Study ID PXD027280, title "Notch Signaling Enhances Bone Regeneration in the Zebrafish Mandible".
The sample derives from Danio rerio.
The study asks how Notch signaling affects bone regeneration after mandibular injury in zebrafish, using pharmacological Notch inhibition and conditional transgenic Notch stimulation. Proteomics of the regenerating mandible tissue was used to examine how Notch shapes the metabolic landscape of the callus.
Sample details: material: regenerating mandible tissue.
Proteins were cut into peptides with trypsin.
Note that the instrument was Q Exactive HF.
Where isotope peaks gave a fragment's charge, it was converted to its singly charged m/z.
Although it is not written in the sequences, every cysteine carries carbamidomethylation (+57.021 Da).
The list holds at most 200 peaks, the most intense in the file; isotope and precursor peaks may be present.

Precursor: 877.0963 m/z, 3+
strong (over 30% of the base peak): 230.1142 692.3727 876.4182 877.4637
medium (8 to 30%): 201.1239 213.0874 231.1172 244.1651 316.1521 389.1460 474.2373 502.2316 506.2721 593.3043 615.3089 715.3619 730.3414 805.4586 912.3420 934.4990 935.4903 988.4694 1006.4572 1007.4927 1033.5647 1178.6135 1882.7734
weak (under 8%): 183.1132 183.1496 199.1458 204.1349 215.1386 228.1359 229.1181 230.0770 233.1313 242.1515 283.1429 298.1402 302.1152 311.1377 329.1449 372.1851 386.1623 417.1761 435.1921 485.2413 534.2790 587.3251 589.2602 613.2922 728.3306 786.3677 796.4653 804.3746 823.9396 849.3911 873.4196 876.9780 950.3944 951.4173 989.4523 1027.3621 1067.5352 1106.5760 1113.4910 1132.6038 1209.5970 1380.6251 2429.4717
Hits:
  TDGSFAVNDVPSGSYVVEIVSPSFR | 0.90
PTMs: none
Theoretical neutral mass: 2628.2708 Da
Precursor error: -1.4 ppm
Bonds covered: 7 of 24
From protein: Endoplasmic reticulum membrane protein complex subunit 7 (emc7, Q5TYV0)
Protein positions: 77-101
Taxon: Danio rerio
Neutral mass: 2628.267 Da
Peak labels: [(506.2721, "y4"), (593.3043, "y5"), (692.3727, "y6"), (805.4586, "y7"), (934.4990, "y8"), (1033.5647, "y9"), (1006.4572, "b10"), (329.1449, "internal VND")]